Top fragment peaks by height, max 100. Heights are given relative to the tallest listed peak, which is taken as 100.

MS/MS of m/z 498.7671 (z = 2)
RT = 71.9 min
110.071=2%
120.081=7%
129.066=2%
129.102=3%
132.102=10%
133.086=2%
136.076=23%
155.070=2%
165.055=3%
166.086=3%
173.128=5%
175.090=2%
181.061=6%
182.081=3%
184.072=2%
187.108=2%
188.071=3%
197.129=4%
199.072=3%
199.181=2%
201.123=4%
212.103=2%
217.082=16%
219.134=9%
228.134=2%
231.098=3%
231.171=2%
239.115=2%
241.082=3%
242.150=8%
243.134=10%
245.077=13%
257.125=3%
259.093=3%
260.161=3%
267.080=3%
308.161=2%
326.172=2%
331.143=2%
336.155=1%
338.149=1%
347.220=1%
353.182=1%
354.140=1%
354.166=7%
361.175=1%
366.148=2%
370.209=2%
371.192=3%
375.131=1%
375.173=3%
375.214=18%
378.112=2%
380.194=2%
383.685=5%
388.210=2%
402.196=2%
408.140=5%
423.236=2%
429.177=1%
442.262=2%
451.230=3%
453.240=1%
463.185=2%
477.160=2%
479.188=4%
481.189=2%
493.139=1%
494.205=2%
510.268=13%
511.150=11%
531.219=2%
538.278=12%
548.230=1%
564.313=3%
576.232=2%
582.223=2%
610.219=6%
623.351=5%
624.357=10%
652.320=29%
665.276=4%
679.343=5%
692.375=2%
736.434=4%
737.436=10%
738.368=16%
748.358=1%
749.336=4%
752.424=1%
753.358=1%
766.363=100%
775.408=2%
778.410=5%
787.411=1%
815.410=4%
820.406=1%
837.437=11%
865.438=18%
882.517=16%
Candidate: RAFYNNVL
P(correct): 95%
Modifications: none
Chemical formula: C46H69N13O12
Bond coverage: 5 of 7
From protein: Ornithine aminotransferase, mitochondrial (OAT, P04181)
Protein positions: 113-120
Residues the ladder does not order: R1-F3
Peak annotations:
- 120.081: immonium F
- 132.102: y1
- 136.076: immonium Y
- 231.171: y2
- 347.220: a3
- 375.173: b6-NH3^2
- 375.214: b3
- 383.685: b6^2
- 538.278: b4
- 652.320: b5
- 738.368: a6
- 748.358: b6-H2O
- 749.336: b6-NH3
- 766.363: b6
- 837.437: a7
- 865.438: b7

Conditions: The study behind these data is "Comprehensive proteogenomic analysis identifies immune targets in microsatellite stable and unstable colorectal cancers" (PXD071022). Organism(s): Homo sapiens. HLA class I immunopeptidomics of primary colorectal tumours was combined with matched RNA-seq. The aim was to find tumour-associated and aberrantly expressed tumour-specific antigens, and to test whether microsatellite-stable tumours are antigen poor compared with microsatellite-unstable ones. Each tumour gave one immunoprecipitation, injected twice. The sample: material: primary tumor tissue (large intestine); clinical group: colorectal adenocarcinoma; extract: HLA class I peptides (W6/32 immunoprecipitation). The peptides went into the measurement without being digested by a protease. For these measurements the instrument was Orbitrap Ascend.